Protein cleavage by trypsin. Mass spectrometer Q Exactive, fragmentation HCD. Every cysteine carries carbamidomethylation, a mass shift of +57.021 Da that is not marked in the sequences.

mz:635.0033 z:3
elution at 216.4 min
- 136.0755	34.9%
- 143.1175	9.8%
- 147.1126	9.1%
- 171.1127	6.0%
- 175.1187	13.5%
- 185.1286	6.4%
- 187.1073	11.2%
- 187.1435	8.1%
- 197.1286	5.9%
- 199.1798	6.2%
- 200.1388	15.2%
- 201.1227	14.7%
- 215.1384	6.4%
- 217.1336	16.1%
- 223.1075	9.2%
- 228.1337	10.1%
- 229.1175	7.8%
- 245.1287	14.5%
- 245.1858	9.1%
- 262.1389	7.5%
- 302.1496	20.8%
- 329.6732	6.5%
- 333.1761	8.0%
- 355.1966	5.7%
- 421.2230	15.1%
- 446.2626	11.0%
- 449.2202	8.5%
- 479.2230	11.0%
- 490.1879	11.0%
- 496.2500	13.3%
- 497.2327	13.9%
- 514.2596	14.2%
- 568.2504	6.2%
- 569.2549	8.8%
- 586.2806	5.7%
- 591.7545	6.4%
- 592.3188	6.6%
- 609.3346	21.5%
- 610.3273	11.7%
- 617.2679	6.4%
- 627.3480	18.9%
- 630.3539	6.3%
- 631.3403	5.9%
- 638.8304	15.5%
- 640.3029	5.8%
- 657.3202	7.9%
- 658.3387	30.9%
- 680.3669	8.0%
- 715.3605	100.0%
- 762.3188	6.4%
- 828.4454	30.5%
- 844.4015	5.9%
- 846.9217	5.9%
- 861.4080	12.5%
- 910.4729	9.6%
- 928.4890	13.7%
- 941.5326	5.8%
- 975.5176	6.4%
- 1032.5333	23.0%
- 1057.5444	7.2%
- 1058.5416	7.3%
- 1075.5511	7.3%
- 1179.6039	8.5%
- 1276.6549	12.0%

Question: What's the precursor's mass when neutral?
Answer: 1901.988 Da, i.e. (m/z − 1.00728) × 3.

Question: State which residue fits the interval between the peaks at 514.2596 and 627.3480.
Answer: The spacing of 113.0884 matches leucine or isoleucine (L/I), whose residue mass is 113.0841.

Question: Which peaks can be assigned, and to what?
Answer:
- y1+ +K, 147.1126
- y2+ +D, 262.1389
- y3+ +A, 333.1761
- y4+ +L, 446.2626
- y6+ +PD, 658.3387
- y6++, 329.6732
- y7+ +G, 715.3605
- y8+ +I, 828.4454
- y9+ +F, 975.5176
- y10+ +G, 1032.5333
- y11+ +F, 1179.6039
- y12+ +P, 1276.6549
- y12++, 638.8304
- y17+++, 592.3188
- b5+, 514.2596
- b6+ +I, 627.3480
- b9+ +PFG, 928.4890
- b10+ +F, 1075.5511
- b5-H2O+, 496.2500
- b5-NH3+, 497.2327
- b6-H2O+, 609.3346
- b9-H2O+, 910.4729
- b10-H2O+, 1057.5444
- int. GI-CO, 143.1175
- int. GI, 171.1127
- int. LA, 185.1286
- int. TI-CO, 187.1435
- int. TI-H2O, 197.1286
- int. IN-CO, 200.1388
- int. DL-CO, 201.1227
- int. TI, 215.1384
- int. PF-CO, 217.1336
- int. IN, 228.1337
- int. DL, 229.1175
- int. PF, 245.1287
- int. PFG, 302.1496
- int. PFGF, 449.2202
- b10-H2O+ iso1, 1058.5416

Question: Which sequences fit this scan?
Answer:
#1 QGINTIPFGFIGPDLADK [secure, 99%]